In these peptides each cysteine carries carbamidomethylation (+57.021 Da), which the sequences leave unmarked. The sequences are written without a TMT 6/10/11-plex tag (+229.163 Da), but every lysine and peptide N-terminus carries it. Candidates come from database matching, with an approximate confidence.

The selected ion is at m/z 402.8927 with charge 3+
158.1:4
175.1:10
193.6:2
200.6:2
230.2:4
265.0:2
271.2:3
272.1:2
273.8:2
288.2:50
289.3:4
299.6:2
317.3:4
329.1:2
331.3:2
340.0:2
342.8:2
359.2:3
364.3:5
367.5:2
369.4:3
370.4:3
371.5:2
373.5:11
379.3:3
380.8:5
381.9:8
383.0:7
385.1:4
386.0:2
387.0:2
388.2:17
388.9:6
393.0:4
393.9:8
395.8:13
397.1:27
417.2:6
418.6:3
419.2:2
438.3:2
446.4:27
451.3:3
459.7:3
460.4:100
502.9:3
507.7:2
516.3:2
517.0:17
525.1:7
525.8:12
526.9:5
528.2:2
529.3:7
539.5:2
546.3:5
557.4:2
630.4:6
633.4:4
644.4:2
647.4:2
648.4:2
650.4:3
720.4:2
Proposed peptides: {"RTSSEELR": 0.99}
Precursor mass error: -0.4 ppm
Share of listed intensity explained: 50%
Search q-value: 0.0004
Source protein: SLAIN motif-containing protein 2 (SLAIN2, Q9P270)
Position in protein: 85-92
Taxon: Homo sapiens
Precursor neutral mass: 1205.656 Da
Order not fixed by the main ion series: R1-T2, S4-E5
Marked peaks:
ion	m/z
b(6)²⁺	460.4
y(2)	288.2
parent-H2O³⁺	397.1
b(7)²⁺	517.0
b(5)²⁺	395.8
y(1)	175.1
y(3)	417.2
y(5)²⁺	317.3
y(5)	633.4
y(6)	720.4

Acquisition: Species: Homo sapiens. Experimental condition: fraction: 5. For digestion, trypsin was used. Fragmentation by CID; spectra measured on Orbitrap Fusion Lumos. MS2 resolution: low (0.5 m/z tolerance).